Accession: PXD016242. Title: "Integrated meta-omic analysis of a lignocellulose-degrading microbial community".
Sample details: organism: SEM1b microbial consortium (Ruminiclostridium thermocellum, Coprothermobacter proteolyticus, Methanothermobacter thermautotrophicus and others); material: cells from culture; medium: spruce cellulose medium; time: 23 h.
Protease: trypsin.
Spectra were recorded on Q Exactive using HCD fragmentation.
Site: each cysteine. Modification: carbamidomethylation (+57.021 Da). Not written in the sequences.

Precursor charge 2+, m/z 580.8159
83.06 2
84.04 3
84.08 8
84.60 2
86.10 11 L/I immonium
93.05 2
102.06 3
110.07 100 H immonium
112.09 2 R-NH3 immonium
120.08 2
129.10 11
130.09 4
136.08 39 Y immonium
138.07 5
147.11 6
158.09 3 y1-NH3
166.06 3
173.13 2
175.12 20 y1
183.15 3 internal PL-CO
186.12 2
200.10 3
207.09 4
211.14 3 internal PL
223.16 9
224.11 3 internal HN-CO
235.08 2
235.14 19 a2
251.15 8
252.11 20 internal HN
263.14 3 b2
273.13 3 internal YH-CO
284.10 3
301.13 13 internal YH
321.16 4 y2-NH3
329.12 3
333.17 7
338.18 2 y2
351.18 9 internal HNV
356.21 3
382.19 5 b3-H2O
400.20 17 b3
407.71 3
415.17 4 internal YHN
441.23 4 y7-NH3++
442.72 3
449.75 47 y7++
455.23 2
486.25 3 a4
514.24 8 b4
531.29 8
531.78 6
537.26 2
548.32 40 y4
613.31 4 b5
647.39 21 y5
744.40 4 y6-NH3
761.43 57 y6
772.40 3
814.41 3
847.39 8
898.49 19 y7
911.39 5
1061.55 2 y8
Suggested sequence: VYHNVPLYR [99%]
Modified residues: none; Calculated monoisotopic mass: 1159.6138 Da; Error: +2.9 ppm; Intensity explained: 78%; Bonds covered: 7 of 8; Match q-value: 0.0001; Taxon: Acetivibrio thermocellus; Precursor neutral mass: 1159.617 Da; Stretches of unproven order: P6-L7